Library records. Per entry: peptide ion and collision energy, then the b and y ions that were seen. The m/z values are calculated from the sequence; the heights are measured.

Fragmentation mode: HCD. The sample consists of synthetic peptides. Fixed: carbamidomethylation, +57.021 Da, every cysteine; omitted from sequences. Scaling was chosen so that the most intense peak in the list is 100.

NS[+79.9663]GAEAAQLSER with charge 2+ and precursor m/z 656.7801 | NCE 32
175.119	16	y1
282.049	10	b2
304.162	7	y2
339.070	8	b3
391.194	31	y3
410.107	5	b4
504.278	34	y4
539.150	3	b5
632.336	42	y5
703.373	82	y6
774.410	100	y7
903.453	95	y8
974.490	25	y9
1031.512	20	y10

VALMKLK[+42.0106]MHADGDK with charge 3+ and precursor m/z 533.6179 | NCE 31
147.113	20	y1
171.113	46	b2
262.140	3	y2
284.197	21	b3
319.161	24	y3
321.646	3	y6^2+
434.188	7	y4
472.219	4	y8^2+
505.225	18	y5
528.761	29	y9^2+
543.332	10	b5
547.814	3	b9^2+
592.808	74	y10^2+
640.846	8	b11^2+
642.284	20	y6
656.416	7	b6
658.328	88	y11^2+
714.871	100	y12^2+
726.871	15	b13^2+
750.389	79	y13^2+
773.325	23	y7
826.522	3	b7
943.430	23	y8
1056.514	28	y9
1184.609	10	y10

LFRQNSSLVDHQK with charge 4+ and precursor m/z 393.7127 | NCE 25
147.113	19	y1
206.619	11	y3^2+
209.134	2	b3^2+
261.160	5	b2
264.132	9	y4^2+
275.171	15	y2
276.152	2	y7^3+
313.666	25	y5^2+
330.185	5	b5^2+
343.177	2	y9^3+
370.208	20	y6^2+
373.701	6	b6^2+
412.230	28	y3
413.725	25	y7^2+
417.217	6	b7^2+
417.261	5	b3
433.226	7	b11^3+
437.897	31	y11^3+
457.241	18	y8^2+
475.913	6	b12^3+
486.920	88	y12^3+
514.262	2	y9^2+
527.257	75	y4
545.319	5	b4
580.807	2	b10^2+
626.326	100	y5
649.336	2	b11^2+
656.342	2	y11^2+
659.362	8	b5
739.410	30	y6
746.394	2	b6
826.442	12	y7
833.426	26	b7
913.474	2	y8
946.510	1	b8